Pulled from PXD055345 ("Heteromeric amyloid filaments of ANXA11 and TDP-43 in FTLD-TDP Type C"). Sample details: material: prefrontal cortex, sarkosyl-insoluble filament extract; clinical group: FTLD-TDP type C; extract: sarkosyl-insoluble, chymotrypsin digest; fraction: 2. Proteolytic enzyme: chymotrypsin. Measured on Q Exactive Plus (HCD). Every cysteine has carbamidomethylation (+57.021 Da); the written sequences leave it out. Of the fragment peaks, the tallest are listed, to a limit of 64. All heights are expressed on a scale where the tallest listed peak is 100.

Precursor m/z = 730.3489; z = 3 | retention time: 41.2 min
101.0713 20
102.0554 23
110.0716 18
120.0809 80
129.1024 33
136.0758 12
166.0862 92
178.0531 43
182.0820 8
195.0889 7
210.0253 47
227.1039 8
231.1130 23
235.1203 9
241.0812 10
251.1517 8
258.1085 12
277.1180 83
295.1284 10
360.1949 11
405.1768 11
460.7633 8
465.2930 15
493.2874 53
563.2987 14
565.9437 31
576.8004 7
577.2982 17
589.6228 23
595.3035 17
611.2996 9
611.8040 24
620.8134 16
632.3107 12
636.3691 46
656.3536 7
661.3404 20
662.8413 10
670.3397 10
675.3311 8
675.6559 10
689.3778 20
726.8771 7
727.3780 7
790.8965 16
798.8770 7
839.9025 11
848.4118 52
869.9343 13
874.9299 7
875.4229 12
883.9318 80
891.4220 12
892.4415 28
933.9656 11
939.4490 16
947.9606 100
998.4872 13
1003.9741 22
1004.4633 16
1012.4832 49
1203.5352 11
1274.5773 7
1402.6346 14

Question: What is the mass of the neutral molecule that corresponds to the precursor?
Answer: 2188.025 Da, from (m/z − 1.00728) × 3.

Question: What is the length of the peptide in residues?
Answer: 19 residues.

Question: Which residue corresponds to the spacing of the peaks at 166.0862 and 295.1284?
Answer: Gap of 129.0422 observed, consistent with residue mass 129.0426 for glutamate (E).

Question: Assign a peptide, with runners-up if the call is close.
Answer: IGKGHPEFSTNRQQDAQEF (almost certain, 99%)

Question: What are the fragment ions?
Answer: [(166.0862, "y1"), (295.1284, "y2"), (493.2874, "b5"), (360.1949, "b7^2"), (662.8413, "b12^2"), (726.8771, "b13^2"), (790.8965, "b14^2"), (848.4118, "b15^2"), (883.9318, "b16^2"), (947.9606, "b17^2"), (1012.4832, "b18^2"), (277.1180, "y2-18"), (405.1768, "y3-18"), (839.9025, "b15-17^2"), (874.9299, "b16-18^2"), (875.4229, "b16-17^2"), (939.4490, "b17-17^2"), (1003.9741, "b18-17^2"), (465.2930, "a5"), (195.0889, "GH internal"), (227.1039, "PE internal"), (235.1203, "HP internal"), (258.1085, "QE internal"), (101.0713, "imm Q"), (102.0554, "imm E"), (110.0716, "imm H"), (120.0809, "imm F"), (727.3780, "b13^2 M+1")]

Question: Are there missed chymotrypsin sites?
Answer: 1; cleavage was missed after F8.

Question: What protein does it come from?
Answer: Ubiquitin carboxyl-terminal hydrolase 5 (USP5, P45974), residues 421 to 439.